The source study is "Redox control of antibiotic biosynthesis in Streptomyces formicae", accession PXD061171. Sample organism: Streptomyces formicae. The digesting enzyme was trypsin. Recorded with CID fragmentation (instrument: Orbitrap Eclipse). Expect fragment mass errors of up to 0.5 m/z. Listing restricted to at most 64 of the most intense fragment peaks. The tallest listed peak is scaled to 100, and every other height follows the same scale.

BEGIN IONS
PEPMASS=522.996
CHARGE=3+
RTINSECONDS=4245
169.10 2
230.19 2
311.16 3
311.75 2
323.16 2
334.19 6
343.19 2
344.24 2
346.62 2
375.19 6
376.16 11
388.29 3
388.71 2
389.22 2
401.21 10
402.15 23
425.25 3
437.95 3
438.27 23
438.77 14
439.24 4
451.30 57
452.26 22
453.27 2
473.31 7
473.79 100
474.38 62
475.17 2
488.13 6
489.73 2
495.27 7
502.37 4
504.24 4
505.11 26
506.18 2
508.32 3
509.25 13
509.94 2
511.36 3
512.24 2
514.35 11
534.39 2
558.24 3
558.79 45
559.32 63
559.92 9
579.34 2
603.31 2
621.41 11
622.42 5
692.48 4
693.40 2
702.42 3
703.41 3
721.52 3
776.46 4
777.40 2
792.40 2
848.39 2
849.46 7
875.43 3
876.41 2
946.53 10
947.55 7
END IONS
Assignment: (tmtpro)-VGLSDVAAVK(tmtpro)
P(correct): 90%
Other contenders: none
Mods: a TMTpro tag on the N-terminus and a TMTpro tag on K10
Elemental formula: C58[13C]14H125N13[15N]4O20
Matched intensity: 52%
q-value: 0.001
Source protein: Putative transcriptional regulator (KY5_3559c, A0A291QAQ6)
Protein's organism: Streptomyces formicae
Precursor neutral mass: 1565.966 Da
Identified fragments: 451.30 = y1, 621.41 = y3, 692.48 = y4, 776.46 = b5, 875.43 = b6, 438.27 = b6^2+, 946.53 = b7, 473.79 = b7^2+, 509.25 = b8^2+, 559.32 = b9^2+, 376.16 = a1, 452.26 = y1 13C, 622.42 = y3 13C, 693.40 = y4 13C, 777.40 = b5 13C, 876.41 = b6 13C, 947.55 = b7 13C